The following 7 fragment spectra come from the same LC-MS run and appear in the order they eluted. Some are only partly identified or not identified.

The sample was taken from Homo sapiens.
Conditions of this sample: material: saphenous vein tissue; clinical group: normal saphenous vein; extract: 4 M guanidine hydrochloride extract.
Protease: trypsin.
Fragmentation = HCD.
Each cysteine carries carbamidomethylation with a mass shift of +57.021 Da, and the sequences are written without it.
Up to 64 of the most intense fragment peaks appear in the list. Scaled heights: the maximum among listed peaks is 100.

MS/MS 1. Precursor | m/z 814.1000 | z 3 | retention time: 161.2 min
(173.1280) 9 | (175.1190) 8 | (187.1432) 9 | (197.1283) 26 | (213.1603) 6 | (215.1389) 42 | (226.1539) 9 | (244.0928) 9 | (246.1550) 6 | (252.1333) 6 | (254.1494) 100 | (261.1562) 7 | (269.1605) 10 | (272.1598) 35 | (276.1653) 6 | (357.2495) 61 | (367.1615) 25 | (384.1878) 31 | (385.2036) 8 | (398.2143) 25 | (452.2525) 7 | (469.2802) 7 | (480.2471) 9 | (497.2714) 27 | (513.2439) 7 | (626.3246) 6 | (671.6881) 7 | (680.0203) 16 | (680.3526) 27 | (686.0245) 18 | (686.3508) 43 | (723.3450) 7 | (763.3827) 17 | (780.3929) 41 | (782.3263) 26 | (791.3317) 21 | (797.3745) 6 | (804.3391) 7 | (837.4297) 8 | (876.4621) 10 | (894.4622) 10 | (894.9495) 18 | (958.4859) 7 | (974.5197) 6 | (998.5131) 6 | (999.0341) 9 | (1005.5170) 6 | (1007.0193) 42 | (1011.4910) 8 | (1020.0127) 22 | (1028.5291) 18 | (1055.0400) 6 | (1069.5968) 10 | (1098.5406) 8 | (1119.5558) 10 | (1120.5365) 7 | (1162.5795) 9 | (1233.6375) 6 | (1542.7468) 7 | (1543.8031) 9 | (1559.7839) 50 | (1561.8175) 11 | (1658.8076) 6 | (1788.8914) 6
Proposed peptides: {"LTGIPK(+43.01)DLPETLNELHLDHNK": "98%"}
Peak labels:
(173.1280) 9 unassigned | (175.1190) 8 unassigned | (187.1432) 9 a2 | (197.1283) 26 b2-18 | (213.1603) 6 unassigned | (215.1389) 42 b2 | (226.1539) 9 unassigned | (244.0928) 9 NE internal | (246.1550) 6 unassigned | (252.1333) 6 unassigned | (254.1494) 100 b3-18 | (261.1562) 7 y2 | (269.1605) 10 PK(+43.01) internal | (272.1598) 35 b3 | (276.1653) 6 unassigned | (357.2495) 61 unassigned | (367.1615) 25 unassigned | (384.1878) 31 PK(+43.01)D internal | (385.2036) 8 unassigned | (398.2143) 25 y3 | (452.2525) 7 unassigned | (469.2802) 7 unassigned | (480.2471) 9 unassigned | (497.2714) 27 IPK(+43.01)D internal | (513.2439) 7 y4 | (626.3246) 6 y5 | (671.6881) 7 unassigned | (680.0203) 16 unassigned | (680.3526) 27 unassigned | (686.0245) 18 unassigned | (686.3508) 43 unassigned | (723.3450) 7 y12-17(2+) | (763.3827) 17 y6 | (780.3929) 41 y13(2+) | (782.3263) 26 unassigned | (791.3317) 21 unassigned | (797.3745) 6 unassigned | (804.3391) 7 unassigned | (837.4297) 8 unassigned | (876.4621) 10 y7 | (894.4622) 10 y15(2+) | (894.9495) 18 unassigned | (958.4859) 7 unassigned | (974.5197) 6 unassigned | (998.5131) 6 unassigned | (999.0341) 9 unassigned | (1005.5170) 6 y8 | (1007.0193) 42 unassigned | (1011.4910) 8 unassigned | (1020.0127) 22 y17-17(2+) | (1028.5291) 18 y17(2+) | (1055.0400) 6 unassigned | (1069.5968) 10 unassigned | (1098.5406) 8 unassigned | (1119.5558) 10 y9 | (1120.5365) 7 unassigned | (1162.5795) 9 unassigned | (1233.6375) 6 unassigned | (1542.7468) 7 y13-17 | (1543.8031) 9 unassigned | (1559.7839) 50 y13 | (1561.8175) 11 unassigned | (1658.8076) 6 unassigned | (1788.8914) 6 unassigned

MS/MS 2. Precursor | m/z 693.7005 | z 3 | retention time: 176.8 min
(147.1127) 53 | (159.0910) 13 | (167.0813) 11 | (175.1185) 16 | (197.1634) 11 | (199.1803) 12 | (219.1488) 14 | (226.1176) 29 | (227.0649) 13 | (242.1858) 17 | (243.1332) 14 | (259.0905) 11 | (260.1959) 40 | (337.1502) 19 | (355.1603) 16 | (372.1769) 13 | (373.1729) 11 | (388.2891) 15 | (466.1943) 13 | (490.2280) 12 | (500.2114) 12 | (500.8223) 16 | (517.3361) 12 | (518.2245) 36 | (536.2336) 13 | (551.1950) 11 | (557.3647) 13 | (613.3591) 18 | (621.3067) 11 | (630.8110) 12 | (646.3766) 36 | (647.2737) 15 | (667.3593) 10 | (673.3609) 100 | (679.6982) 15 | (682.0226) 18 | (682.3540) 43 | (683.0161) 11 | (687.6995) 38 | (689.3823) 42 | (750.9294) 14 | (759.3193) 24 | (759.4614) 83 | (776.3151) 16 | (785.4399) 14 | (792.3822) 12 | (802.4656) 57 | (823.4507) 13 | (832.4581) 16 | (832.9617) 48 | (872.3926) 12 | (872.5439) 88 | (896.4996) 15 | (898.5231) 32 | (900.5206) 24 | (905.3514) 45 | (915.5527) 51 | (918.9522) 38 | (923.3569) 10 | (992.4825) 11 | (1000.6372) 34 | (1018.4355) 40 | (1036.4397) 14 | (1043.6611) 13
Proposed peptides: {"EDKYEEEIK(+43.01)LLEEKLK": "85%", "(+43.01)-EDKYEEEIKLLEEKLK": "10%"}
The site of the modification is ambiguous.
Peak labels for the first candidate:
(147.1127) 53 y1 | (159.0910) 13 unassigned | (167.0813) 11 unassigned | (175.1185) 16 unassigned | (197.1634) 11 unassigned | (199.1803) 12 unassigned | (219.1488) 14 unassigned | (226.1176) 29 unassigned | (227.0649) 13 b2-18 | (242.1858) 17 y2-18 | (243.1332) 14 unassigned | (259.0905) 11 unassigned | (260.1959) 40 y2 | (337.1502) 19 unassigned | (355.1603) 16 b3-18 | (372.1769) 13 EEI internal | (373.1729) 11 b3 | (388.2891) 15 y3 | (466.1943) 13 unassigned | (490.2280) 12 unassigned | (500.2114) 12 unassigned | (500.8223) 16 unassigned | (517.3361) 12 y4 | (518.2245) 36 b4-18 | (536.2336) 13 b4 | (551.1950) 11 YEEE internal | (557.3647) 13 unassigned | (613.3591) 18 unassigned | (621.3067) 11 unassigned | (630.8110) 12 unassigned | (646.3766) 36 y5 | (647.2737) 15 b5-18 | (667.3593) 10 unassigned | (673.3609) 100 unassigned | (679.6982) 15 unassigned | (682.0226) 18 unassigned | (682.3540) 43 unassigned | (683.0161) 11 unassigned | (687.6995) 38 prec-18(3+) | (689.3823) 42 unassigned | (750.9294) 14 unassigned | (759.3193) 24 unassigned | (759.4614) 83 y6 | (776.3151) 16 b6-18 | (785.4399) 14 unassigned | (792.3822) 12 unassigned | (802.4656) 57 unassigned | (823.4507) 13 unassigned | (832.4581) 16 unassigned | (832.9617) 48 unassigned | (872.3926) 12 unassigned | (872.5439) 88 y7 | (896.4996) 15 unassigned | (898.5231) 32 unassigned | (900.5206) 24 unassigned | (905.3514) 45 b7-18 | (915.5527) 51 unassigned | (918.9522) 38 unassigned | (923.3569) 10 b7 | (992.4825) 11 unassigned | (1000.6372) 34 unassigned | (1018.4355) 40 b8-18 | (1036.4397) 14 b8 | (1043.6611) 13 y8

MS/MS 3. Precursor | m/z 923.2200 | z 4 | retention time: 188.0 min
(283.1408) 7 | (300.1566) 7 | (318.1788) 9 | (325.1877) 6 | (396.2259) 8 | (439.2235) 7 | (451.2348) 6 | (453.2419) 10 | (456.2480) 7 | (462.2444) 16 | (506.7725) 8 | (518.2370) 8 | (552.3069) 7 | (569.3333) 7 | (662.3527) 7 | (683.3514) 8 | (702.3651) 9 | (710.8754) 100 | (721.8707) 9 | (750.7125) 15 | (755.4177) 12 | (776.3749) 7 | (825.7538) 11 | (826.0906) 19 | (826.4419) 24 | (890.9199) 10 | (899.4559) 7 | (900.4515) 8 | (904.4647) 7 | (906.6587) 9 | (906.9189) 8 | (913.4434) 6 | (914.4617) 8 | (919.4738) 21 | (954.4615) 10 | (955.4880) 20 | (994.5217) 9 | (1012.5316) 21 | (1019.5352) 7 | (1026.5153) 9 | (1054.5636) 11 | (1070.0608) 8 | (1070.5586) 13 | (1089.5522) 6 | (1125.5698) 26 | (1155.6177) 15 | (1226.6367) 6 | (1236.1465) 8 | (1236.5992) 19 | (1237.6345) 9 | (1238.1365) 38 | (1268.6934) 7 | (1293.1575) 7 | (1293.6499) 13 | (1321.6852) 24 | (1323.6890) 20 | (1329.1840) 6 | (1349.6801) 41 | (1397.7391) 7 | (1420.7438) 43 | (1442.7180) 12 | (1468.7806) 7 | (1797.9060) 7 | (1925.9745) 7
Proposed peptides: {"QVEVIVDTGAMAPGAPQVQAEEAELTVEAGHTATLR selected as M+1": "90%"}
Peak labels:
(283.1408) 7 unassigned | (300.1566) 7 VEA internal | (318.1788) 9 unassigned | (325.1877) 6 PQV internal | (396.2259) 8 APQV internal | (439.2235) 7 b4-17 | (451.2348) 6 unassigned | (453.2419) 10 unassigned | (456.2480) 7 b4 | (462.2444) 16 unassigned | (506.7725) 8 unassigned | (518.2370) 8 unassigned | (552.3069) 7 b5-17 | (569.3333) 7 b5 | (662.3527) 7 unassigned | (683.3514) 8 unassigned | (702.3651) 9 unassigned | (710.8754) 100 unassigned | (721.8707) 9 unassigned | (750.7125) 15 y21(3+) | (755.4177) 12 y7 | (776.3749) 7 unassigned | (825.7538) 11 y24(3+) | (826.0906) 19 y24(3+) 13C | (826.4419) 24 y8 | (890.9199) 10 unassigned | (899.4559) 7 y17(2+) | (900.4515) 8 unassigned | (904.4647) 7 unassigned | (906.6587) 9 unassigned | (906.9189) 8 unassigned | (913.4434) 6 unassigned | (914.4617) 8 unassigned | (919.4738) 21 unassigned | (954.4615) 10 y18-18(2+) | (955.4880) 20 y9 | (994.5217) 9 b10-18 | (1012.5316) 21 b10 | (1019.5352) 7 unassigned | (1026.5153) 9 unassigned | (1054.5636) 11 y10 | (1070.0608) 8 unassigned | (1070.5586) 13 unassigned | (1089.5522) 6 unassigned | (1125.5698) 26 y21(2+) | (1155.6177) 15 y11 | (1226.6367) 6 unassigned | (1236.1465) 8 unassigned | (1236.5992) 19 unassigned | (1237.6345) 9 unassigned | (1238.1365) 38 y24(2+) | (1268.6934) 7 y12 | (1293.1575) 7 unassigned | (1293.6499) 13 b13-18 | (1321.6852) 24 unassigned | (1323.6890) 20 unassigned | (1329.1840) 6 unassigned | (1349.6801) 41 unassigned | (1397.7391) 7 y13 | (1420.7438) 43 unassigned | (1442.7180) 12 unassigned | (1468.7806) 7 y14 | (1797.9060) 7 y17 | (1925.9745) 7 y18

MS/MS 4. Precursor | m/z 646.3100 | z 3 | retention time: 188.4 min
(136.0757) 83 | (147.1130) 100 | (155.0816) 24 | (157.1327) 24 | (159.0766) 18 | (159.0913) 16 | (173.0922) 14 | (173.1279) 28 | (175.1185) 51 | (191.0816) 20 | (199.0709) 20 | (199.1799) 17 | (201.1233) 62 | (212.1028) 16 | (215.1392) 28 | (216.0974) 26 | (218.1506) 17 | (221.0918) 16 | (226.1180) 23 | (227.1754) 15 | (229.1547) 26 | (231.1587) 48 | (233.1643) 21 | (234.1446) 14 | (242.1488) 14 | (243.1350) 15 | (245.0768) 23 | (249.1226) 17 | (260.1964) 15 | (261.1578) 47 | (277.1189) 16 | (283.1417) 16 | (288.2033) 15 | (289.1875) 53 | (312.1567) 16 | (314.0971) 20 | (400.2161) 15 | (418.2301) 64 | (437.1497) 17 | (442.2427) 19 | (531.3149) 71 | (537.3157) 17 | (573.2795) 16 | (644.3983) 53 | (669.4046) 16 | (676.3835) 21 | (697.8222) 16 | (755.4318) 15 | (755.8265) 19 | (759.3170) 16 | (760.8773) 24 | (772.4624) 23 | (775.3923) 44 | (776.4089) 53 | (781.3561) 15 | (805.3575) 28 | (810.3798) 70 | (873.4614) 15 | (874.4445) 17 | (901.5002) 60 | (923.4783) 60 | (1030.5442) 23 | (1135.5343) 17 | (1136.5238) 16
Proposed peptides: {"EADESLNFEEQILEAAK selected as M+1": "90%"}
Peak labels:
(136.0757) 83 unassigned | (147.1130) 100 y1 | (155.0816) 24 unassigned | (157.1327) 24 unassigned | (159.0766) 18 unassigned | (159.0913) 16 unassigned | (173.0922) 14 a2 | (173.1279) 28 unassigned | (175.1185) 51 unassigned | (191.0816) 20 unassigned | (199.0709) 20 unassigned | (199.1799) 17 unassigned | (201.1233) 62 y2-17 | (212.1028) 16 unassigned | (215.1392) 28 unassigned | (216.0974) 26 unassigned | (218.1506) 17 y2 | (221.0918) 16 unassigned | (226.1180) 23 unassigned | (227.1754) 15 unassigned | (229.1547) 26 unassigned | (231.1587) 48 unassigned | (233.1643) 21 unassigned | (234.1446) 14 unassigned | (242.1488) 14 unassigned | (243.1350) 15 unassigned | (245.0768) 23 unassigned | (249.1226) 17 unassigned | (260.1964) 15 unassigned | (261.1578) 47 unassigned | (277.1189) 16 unassigned | (283.1417) 16 unassigned | (288.2033) 15 unassigned | (289.1875) 53 y3 | (312.1567) 16 unassigned | (314.0971) 20 unassigned | (400.2161) 15 y4-18 | (418.2301) 64 y4 | (437.1497) 17 unassigned | (442.2427) 19 unassigned | (531.3149) 71 y5 | (537.3157) 17 unassigned | (573.2795) 16 unassigned | (644.3983) 53 y6 | (669.4046) 16 unassigned | (676.3835) 21 unassigned | (697.8222) 16 unassigned | (755.4318) 15 y7-17 | (755.8265) 19 unassigned | (759.3170) 16 b7 | (760.8773) 24 unassigned | (772.4624) 23 y7 | (775.3923) 44 unassigned | (776.4089) 53 unassigned | (781.3561) 15 unassigned | (805.3575) 28 unassigned | (810.3798) 70 unassigned | (873.4614) 15 unassigned | (874.4445) 17 unassigned | (901.5002) 60 y8 | (923.4783) 60 unassigned | (1030.5442) 23 y9 | (1135.5343) 17 unassigned | (1136.5238) 16 unassigned

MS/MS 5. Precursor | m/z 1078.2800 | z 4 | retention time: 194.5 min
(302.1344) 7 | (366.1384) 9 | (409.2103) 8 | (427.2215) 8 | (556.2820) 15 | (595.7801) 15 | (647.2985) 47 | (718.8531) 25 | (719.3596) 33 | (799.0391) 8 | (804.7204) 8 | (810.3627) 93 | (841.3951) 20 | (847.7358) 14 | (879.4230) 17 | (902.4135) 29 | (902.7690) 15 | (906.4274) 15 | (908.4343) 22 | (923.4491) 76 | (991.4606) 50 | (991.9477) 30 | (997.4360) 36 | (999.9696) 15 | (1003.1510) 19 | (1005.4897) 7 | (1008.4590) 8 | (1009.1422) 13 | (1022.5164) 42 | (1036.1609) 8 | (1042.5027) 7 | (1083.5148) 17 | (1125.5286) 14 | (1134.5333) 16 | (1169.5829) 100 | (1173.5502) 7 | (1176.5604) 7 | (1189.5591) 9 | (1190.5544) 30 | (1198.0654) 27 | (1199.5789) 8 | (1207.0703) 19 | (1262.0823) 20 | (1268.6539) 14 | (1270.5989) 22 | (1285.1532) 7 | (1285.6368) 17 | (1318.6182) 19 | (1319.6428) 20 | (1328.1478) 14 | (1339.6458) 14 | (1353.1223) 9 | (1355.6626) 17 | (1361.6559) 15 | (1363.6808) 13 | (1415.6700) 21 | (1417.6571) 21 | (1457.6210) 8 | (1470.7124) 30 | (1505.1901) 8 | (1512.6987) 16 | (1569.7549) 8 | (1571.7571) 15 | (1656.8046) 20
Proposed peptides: {"QTITFQECVHDDSRPALPSTQQLSVDSVFVLYNQEEK selected as M+1": "90%"}
Peak labels:
(302.1344) 7 SVD internal | (366.1384) 9 unassigned | (409.2103) 8 unassigned | (427.2215) 8 b4-17 | (556.2820) 15 unassigned | (595.7801) 15 unassigned | (647.2985) 47 y5 | (718.8531) 25 unassigned | (719.3596) 33 b6 | (799.0391) 8 unassigned | (804.7204) 8 b21(3+) | (810.3627) 93 y6 | (841.3951) 20 unassigned | (847.7358) 14 unassigned | (879.4230) 17 unassigned | (902.4135) 29 unassigned | (902.7690) 15 unassigned | (906.4274) 15 y7-17 | (908.4343) 22 unassigned | (923.4491) 76 y7 | (991.4606) 50 b17-17(2+) | (991.9477) 30 unassigned | (997.4360) 36 unassigned | (999.9696) 15 b17(2+) | (1003.1510) 19 unassigned | (1005.4897) 7 y8-17 | (1008.4590) 8 b8 | (1009.1422) 13 unassigned | (1022.5164) 42 y8 | (1036.1609) 8 unassigned | (1042.5027) 7 unassigned | (1083.5148) 17 b19-17(2+) | (1125.5286) 14 unassigned | (1134.5333) 16 unassigned | (1169.5829) 100 y9 | (1173.5502) 7 unassigned | (1176.5604) 7 unassigned | (1189.5591) 9 unassigned | (1190.5544) 30 unassigned | (1198.0654) 27 b21-17(2+) | (1199.5789) 8 unassigned | (1207.0703) 19 unassigned | (1262.0823) 20 b22-17(2+) | (1268.6539) 14 y10 | (1270.5989) 22 b22(2+) | (1285.1532) 7 unassigned | (1285.6368) 17 unassigned | (1318.6182) 19 b23-17(2+) | (1319.6428) 20 unassigned | (1328.1478) 14 unassigned | (1339.6458) 14 unassigned | (1353.1223) 9 unassigned | (1355.6626) 17 y11 | (1361.6559) 15 b24-18(2+) | (1363.6808) 13 unassigned | (1415.6700) 21 unassigned | (1417.6571) 21 unassigned | (1457.6210) 8 b12-17 | (1470.7124) 30 y12 | (1505.1901) 8 unassigned | (1512.6987) 16 b27-17(2+) | (1569.7549) 8 y13 | (1571.7571) 15 unassigned | (1656.8046) 20 y14

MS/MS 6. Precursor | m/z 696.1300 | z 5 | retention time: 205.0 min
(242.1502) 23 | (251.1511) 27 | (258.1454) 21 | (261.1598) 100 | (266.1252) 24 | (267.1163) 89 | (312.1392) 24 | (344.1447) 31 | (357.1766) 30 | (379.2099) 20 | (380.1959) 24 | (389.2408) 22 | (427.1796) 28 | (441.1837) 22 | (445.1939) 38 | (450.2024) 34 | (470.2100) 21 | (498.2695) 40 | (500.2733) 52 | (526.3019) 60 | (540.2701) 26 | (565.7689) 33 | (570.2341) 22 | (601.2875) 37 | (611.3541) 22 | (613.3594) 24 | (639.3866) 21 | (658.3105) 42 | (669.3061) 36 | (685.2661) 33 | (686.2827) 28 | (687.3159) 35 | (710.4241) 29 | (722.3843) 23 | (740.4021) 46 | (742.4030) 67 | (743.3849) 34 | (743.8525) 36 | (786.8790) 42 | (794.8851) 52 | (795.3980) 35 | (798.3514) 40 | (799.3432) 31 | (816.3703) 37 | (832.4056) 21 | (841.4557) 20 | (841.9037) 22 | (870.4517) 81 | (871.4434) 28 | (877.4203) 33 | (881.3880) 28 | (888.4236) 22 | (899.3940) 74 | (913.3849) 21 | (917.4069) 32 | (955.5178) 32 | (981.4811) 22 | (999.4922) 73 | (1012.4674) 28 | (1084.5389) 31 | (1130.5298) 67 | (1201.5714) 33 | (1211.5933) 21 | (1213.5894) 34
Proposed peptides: {"IFLQDIKKPDCDDWESGLNAMECALHLEK selected as M+1": "65%", "IFLQ(+0.98)DIKKPDCDDWESGLNAMECALHLEK": "20%", "IFLQDIKKPDCDDWESGLN(+0.98)AMECALHLEK": "5%"}
Peak labels for the first candidate:
(242.1502) 23 unassigned | (251.1511) 27 unassigned | (258.1454) 21 y2-18 | (261.1598) 100 b2 | (266.1252) 24 unassigned | (267.1163) 89 unassigned | (312.1392) 24 unassigned | (344.1447) 31 unassigned | (357.1766) 30 LQD internal | (379.2099) 20 unassigned | (380.1959) 24 HLE internal | (389.2408) 22 y3 | (427.1796) 28 unassigned | (441.1837) 22 unassigned | (445.1939) 38 unassigned | (450.2024) 34 unassigned | (470.2100) 21 unassigned | (498.2695) 40 unassigned | (500.2733) 52 unassigned | (526.3019) 60 y4 | (540.2701) 26 unassigned | (565.7689) 33 y9(2+) | (570.2341) 22 unassigned | (601.2875) 37 y10(2+) | (611.3541) 22 unassigned | (613.3594) 24 unassigned | (639.3866) 21 y5 | (658.3105) 42 y11(2+) | (669.3061) 36 unassigned | (685.2661) 33 unassigned | (686.2827) 28 unassigned | (687.3159) 35 unassigned | (710.4241) 29 y6 | (722.3843) 23 unassigned | (740.4021) 46 unassigned | (742.4030) 67 unassigned | (743.3849) 34 unassigned | (743.8525) 36 unassigned | (786.8790) 42 y14(2+) | (794.8851) 52 b13(2+) | (795.3980) 35 unassigned | (798.3514) 40 unassigned | (799.3432) 31 unassigned | (816.3703) 37 unassigned | (832.4056) 21 unassigned | (841.4557) 20 unassigned | (841.9037) 22 unassigned | (870.4517) 81 y7 | (871.4434) 28 unassigned | (877.4203) 33 unassigned | (881.3880) 28 unassigned | (888.4236) 22 unassigned | (899.3940) 74 unassigned | (913.3849) 21 unassigned | (917.4069) 32 unassigned | (955.5178) 32 unassigned | (981.4811) 22 y8-18 | (999.4922) 73 y8 | (1012.4674) 28 unassigned | (1084.5389) 31 unassigned | (1130.5298) 67 y9 | (1201.5714) 33 y10 | (1211.5933) 21 unassigned | (1213.5894) 34 unassigned

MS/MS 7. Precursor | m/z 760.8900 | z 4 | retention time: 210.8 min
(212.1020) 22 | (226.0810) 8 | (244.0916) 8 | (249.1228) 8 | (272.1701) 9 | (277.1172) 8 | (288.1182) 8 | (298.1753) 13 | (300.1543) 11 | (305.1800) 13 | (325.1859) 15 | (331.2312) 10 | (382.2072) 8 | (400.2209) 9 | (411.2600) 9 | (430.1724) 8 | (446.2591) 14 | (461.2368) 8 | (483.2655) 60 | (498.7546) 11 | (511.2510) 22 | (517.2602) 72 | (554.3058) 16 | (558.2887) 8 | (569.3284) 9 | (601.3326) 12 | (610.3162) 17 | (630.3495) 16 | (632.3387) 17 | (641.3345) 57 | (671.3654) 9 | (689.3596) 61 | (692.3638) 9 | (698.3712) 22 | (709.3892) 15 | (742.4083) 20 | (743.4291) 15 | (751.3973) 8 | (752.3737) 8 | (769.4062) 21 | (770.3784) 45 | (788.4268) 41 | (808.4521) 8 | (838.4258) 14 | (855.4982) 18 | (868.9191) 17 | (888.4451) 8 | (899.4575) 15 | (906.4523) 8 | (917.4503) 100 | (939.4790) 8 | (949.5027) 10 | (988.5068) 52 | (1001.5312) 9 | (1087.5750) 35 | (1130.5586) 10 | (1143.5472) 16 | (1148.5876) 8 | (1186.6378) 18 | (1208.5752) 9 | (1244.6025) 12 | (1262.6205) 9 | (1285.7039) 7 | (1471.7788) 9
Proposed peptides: {"TPVLSAEASTGETPN(+0.98)LGEVVVAEVGWDALK": "90%", "TPVLSAEASTGETPNLGEVVVAEVGWDALK selected as M+1": "5%"}
The extra dalton could be deamidation or an isotope peak.
Peak labels for the first candidate:
(212.1020) 22 unassigned | (226.0810) 8 unassigned | (244.0916) 8 unassigned | (249.1228) 8 unassigned | (272.1701) 9 unassigned | (277.1172) 8 unassigned | (288.1182) 8 SAE internal | (298.1753) 13 b3 | (300.1543) 11 LGE internal | (305.1800) 13 unassigned | (325.1859) 15 unassigned | (331.2312) 10 y3 | (382.2072) 8 unassigned | (400.2209) 9 unassigned | (411.2600) 9 b4 | (430.1724) 8 GWDA internal | (446.2591) 14 y4 | (461.2368) 8 unassigned | (483.2655) 60 unassigned | (498.7546) 11 unassigned | (511.2510) 22 unassigned | (517.2602) 72 unassigned | (554.3058) 16 unassigned | (558.2887) 8 unassigned | (569.3284) 9 b6 | (601.3326) 12 unassigned | (610.3162) 17 unassigned | (630.3495) 16 unassigned | (632.3387) 17 y5 | (641.3345) 57 unassigned | (671.3654) 9 unassigned | (689.3596) 61 y6 | (692.3638) 9 unassigned | (698.3712) 22 b7 | (709.3892) 15 unassigned | (742.4083) 20 unassigned | (743.4291) 15 unassigned | (751.3973) 8 b8-18 | (752.3737) 8 unassigned | (769.4062) 21 b8 | (770.3784) 45 unassigned | (788.4268) 41 y7 | (808.4521) 8 unassigned | (838.4258) 14 b9-18 | (855.4982) 18 unassigned | (868.9191) 17 unassigned | (888.4451) 8 unassigned | (899.4575) 15 y8-18 | (906.4523) 8 unassigned | (917.4503) 100 unassigned | (939.4790) 8 b10-18 | (949.5027) 10 y18(2+) | (988.5068) 52 y9 | (1001.5312) 9 unassigned | (1087.5750) 35 y10 | (1130.5586) 10 unassigned | (1143.5472) 16 b12 | (1148.5876) 8 unassigned | (1186.6378) 18 y11 | (1208.5752) 9 unassigned | (1244.6025) 12 b13 | (1262.6205) 9 unassigned | (1285.7039) 7 y12 | (1471.7788) 9 y14